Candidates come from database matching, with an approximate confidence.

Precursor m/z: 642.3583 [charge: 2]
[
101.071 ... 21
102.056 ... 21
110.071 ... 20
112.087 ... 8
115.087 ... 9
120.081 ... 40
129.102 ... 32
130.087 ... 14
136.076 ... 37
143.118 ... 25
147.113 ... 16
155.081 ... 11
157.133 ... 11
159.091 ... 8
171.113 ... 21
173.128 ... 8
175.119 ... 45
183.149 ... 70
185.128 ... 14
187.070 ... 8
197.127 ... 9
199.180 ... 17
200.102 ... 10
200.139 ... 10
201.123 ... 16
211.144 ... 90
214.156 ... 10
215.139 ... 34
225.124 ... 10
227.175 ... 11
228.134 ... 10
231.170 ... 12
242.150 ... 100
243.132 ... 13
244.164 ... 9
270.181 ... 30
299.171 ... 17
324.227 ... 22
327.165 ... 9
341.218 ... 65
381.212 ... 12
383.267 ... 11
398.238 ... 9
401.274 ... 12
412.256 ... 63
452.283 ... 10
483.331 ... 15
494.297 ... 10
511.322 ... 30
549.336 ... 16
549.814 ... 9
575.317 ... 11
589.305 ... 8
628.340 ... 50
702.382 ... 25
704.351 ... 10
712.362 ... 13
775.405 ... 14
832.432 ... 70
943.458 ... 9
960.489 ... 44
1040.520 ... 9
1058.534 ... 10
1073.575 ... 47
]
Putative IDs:
#1 PLLQGFPTTGPR (confidence 99%)
Intensity explained: 42%
Cleavages seen: 6 of 11
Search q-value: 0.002
Neutral mass: 1282.702 Da
Residues the ladder does not order: P1-L2, P7-P11
Matched peaks:
| m/z | ion |
|---|---|
| 101.07 | imm Q |
| 112.09 | imm R-NH3 |
| 120.08 | imm F |
| 175.12 | y1+ |
| 183.15 | a2+ |
| 211.14 | b2+ |
| 299.17 | int LQG |
| 324.23 | b3+ |
| 412.26 | int LLQG |
| 452.28 | b4+ |
| 628.34 | y6+ |
| 775.41 | y7+ |
| 832.43 | y8+ |
| 943.46 | y9-NH3+ |
| 960.49 | y9+ |
| 1073.58 | y10+ |

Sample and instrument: Enzyme used for proteolysis: trypsin. Spectra were acquired by HCD fragmentation; the instrument was Q Exactive.